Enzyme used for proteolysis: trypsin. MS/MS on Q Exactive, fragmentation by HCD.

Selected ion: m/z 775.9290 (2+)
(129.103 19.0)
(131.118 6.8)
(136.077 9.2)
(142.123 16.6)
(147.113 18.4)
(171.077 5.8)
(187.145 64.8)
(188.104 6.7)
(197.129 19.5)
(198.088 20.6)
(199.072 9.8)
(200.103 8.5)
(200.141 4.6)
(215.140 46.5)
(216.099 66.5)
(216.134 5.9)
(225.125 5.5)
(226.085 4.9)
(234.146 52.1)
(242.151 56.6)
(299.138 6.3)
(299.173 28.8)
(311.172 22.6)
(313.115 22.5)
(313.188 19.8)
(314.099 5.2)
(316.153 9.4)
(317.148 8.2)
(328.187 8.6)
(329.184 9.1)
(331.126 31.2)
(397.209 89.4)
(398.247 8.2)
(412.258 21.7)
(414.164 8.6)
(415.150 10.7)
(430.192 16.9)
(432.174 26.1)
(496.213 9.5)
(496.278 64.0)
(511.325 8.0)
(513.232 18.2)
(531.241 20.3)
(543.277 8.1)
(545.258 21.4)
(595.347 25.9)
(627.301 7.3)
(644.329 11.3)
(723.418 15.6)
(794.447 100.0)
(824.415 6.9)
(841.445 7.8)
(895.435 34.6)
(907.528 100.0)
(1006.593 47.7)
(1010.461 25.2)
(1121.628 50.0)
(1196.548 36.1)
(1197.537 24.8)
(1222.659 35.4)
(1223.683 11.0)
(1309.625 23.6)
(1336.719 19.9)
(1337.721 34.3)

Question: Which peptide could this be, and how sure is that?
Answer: ITNTDVIAQVVYSK (confident)

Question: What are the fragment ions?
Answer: 129.103 = y1-H2O, 136.077 = immonium Y, 147.113 = y1, 187.145 = a2, 188.104 = TN-CO internal, 197.129 = b2-H2O, 198.088 = TN-H2O internal, 200.103 = AQ internal, 215.140 = b2, 216.099 = TN internal, 216.134 = y2-H2O, 234.146 = y2, 299.138 = TNT-H2O internal, 299.173 = AQV internal, 311.172 = b3-H2O, 313.115 = NTD-H2O internal, 313.188 = IAQ internal, 316.153 = TDV internal, 317.148 = TNT internal, 328.187 = DVI internal, 329.184 = b3, 331.126 = NTD internal, 397.209 = y3, 412.258 = VIAQ internal, 430.192 = NTDV internal, 432.174 = TNTD internal, 496.278 = y4, 545.258 = b5, 595.347 = y5, 627.301 = b6-NH3, 644.329 = b6, 794.447 = y7, 907.528 = y8, 1006.593 = y9, 1121.628 = y10, 1222.659 = y11, 1336.719 = y12